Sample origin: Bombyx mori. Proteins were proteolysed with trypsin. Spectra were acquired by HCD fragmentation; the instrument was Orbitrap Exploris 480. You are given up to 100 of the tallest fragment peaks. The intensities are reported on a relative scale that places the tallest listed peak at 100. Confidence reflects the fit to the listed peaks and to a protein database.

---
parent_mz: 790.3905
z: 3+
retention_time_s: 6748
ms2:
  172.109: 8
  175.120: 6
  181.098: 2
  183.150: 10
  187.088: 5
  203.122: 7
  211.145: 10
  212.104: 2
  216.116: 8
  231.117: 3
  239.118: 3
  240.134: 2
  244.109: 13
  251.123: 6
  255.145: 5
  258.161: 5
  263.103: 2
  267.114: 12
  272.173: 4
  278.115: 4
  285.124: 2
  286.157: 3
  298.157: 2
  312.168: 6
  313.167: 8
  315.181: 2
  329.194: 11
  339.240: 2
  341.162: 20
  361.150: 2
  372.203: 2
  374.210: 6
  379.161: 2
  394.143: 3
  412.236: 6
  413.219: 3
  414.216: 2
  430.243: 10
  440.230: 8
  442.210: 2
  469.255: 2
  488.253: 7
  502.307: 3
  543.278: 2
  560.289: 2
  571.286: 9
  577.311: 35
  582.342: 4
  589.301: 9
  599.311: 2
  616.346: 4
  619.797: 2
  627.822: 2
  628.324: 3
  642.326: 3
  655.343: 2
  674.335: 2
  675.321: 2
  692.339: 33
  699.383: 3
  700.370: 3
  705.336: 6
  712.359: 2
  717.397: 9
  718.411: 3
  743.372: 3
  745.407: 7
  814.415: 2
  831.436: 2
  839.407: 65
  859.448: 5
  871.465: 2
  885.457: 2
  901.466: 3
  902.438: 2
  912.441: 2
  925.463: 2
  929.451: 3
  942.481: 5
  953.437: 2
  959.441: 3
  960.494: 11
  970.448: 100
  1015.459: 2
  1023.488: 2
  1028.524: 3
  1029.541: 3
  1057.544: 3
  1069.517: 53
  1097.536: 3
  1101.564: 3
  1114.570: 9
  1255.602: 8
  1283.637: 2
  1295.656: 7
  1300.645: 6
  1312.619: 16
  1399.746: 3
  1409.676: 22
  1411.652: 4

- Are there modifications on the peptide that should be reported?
  Modifications to report: none.

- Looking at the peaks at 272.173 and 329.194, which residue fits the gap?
  gap=57.021; residue=glycine (G); residue mass=57.021

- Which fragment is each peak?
  175.120 is y1 +R, 272.173 is y2 +P, 329.194 is y3 +G, 430.243 is y4 +T, 577.311 is y5 +F, 692.339 is y6 +D, 839.407 is y7 +F, 970.448 is y8 +M, 1069.517 is y9 +V, 1255.602 is y10 +W, 1312.619 is y11 +G, 1409.676 is y12 +P, 705.336 is y12++, 244.109 is b2 +GW, 372.203 is b3 +K, 469.255 is b4 +P, 582.342 is b5 +L, 745.407 is b6 +Y, 859.448 is b7 +N, 960.494 is b8 +T, 1057.544 is b9 +P, 1114.570 is b10 +G, 1300.645 is b11 +W, 700.370 is b12++ +V, 255.145 is y2-NH3, 312.168 is y3-NH3, 412.236 is y4-H2O, 413.219 is y4-NH3, 560.289 is y5-NH3, 942.481 is b8-H2O, 1097.536 is b10-NH3, 216.116 is a2, 183.150 is internal PL-CO, 203.122 is internal VM-CO, 211.145 is internal PL, 231.117 is internal VM, 258.161 is internal WV-CO, 263.103 is internal FD, 278.115 is internal YN, 286.157 is internal WV, 315.181 is internal WK, 339.240 is internal KPL, 341.162 is internal PGW, 361.150 is internal YNT-H2O, 374.210 is internal PLY, 379.161 is internal YNT, 394.143 is internal MFD, 440.230 is internal PGWV, 442.210 is internal TPGW, 488.253 is internal PLYN, 502.307 is internal KPLY, 589.301 is internal PLYNT

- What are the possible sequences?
  GWKPLYNTPGWVMFDFTGPR, probability 0.99

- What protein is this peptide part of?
  Hemocytin (P98092), residues 1150 to 1169.

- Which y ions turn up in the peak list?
  y1, y2, y3, y4, y5, y6, y7, y8, y9, y10, y11 and y12.